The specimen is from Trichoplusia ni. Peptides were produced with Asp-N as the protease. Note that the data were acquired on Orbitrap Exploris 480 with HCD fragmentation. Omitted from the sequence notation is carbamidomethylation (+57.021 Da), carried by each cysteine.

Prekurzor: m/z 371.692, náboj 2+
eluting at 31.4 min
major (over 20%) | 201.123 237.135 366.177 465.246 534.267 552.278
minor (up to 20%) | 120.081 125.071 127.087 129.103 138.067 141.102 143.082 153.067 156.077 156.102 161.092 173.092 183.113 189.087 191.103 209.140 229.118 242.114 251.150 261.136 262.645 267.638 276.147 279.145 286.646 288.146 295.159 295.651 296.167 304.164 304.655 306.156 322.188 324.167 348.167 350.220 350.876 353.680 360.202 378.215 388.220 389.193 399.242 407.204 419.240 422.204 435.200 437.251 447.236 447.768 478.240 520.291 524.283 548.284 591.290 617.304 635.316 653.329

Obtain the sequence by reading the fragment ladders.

For the precursor at m/z 371.692 in charge state 2+, the neutral mass is 741.369 Da.

With a proton (1.007) as the starting point, the b ladder from the N-terminus reads:
b2 229.118: +228.111 = a gap (could be D + L/I, or E + V, or M + P, in either order)
b3 366.177: +137.059 = H
b4 465.246: +99.069 = V
b5 552.278: +87.032 = S
b6 653.329: +101.051 = T
What remains between the final b ion and the whole peptide (MH+, less water)? 71.04 = A

The steps fix [gap 228.111]HVSTA, where a mass stands for residues that they leave open.

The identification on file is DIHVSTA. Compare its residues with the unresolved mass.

DI weighs 228.111, for the gap of 228.111.
The whole peptide comes to 741.366 Da, against 741.369 measured.

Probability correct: 99%
Fragment annotation:
191.103: y2 +TA
229.118: b2 +DI
366.177: b3 +H
465.246: b4 +V
552.278: b5 +S
653.329: b6 +T
173.092: y2-H2O
348.167: b3-H2O
447.236: b4-H2O
534.267: b5-H2O
267.638: b5-H2O²⁺
635.316: b6-H2O
201.123: a2
437.251: a4
524.283: a5
161.092: ST-CO internal
189.087: ST internal
209.140: HV-CO internal
237.135: HV internal
251.150: IH internal
306.156: HVS-H2O internal
324.167: HVS internal
350.220: IHV internal